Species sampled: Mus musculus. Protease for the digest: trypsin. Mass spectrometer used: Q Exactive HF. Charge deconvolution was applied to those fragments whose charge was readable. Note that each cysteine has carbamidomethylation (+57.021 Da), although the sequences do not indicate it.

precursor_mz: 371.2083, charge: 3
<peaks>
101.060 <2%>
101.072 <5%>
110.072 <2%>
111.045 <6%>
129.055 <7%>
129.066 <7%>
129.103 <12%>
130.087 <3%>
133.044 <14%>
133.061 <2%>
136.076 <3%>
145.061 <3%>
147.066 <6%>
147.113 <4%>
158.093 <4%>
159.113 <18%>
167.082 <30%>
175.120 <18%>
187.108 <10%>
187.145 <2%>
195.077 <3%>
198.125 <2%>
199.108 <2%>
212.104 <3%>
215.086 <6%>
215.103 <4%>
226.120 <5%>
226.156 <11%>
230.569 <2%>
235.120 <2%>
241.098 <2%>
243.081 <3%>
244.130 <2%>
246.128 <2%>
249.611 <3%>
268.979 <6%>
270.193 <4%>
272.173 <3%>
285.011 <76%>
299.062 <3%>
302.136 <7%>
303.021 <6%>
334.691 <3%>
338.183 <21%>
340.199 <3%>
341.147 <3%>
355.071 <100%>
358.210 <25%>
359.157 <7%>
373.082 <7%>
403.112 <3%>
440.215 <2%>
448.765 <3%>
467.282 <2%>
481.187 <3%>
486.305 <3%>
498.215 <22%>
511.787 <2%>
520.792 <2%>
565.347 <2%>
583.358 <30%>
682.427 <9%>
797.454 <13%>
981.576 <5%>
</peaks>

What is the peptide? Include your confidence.
AGSVDVPKPNK
Certainty: 0.99

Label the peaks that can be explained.
101.072 a2; 129.066 b2; 129.103 y1-H2O; 130.087 y1-NH3; 147.113 y1; 244.130 y2-NH3; 340.199 y3-H2O; 358.210 y3; 448.765 y8 2+; 486.305 y4; 511.787 y10-H2O 2+; 520.792 y10 2+; 583.358 y5; 682.427 y6; 797.454 y7

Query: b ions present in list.
b2.

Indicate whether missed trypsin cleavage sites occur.
Zero.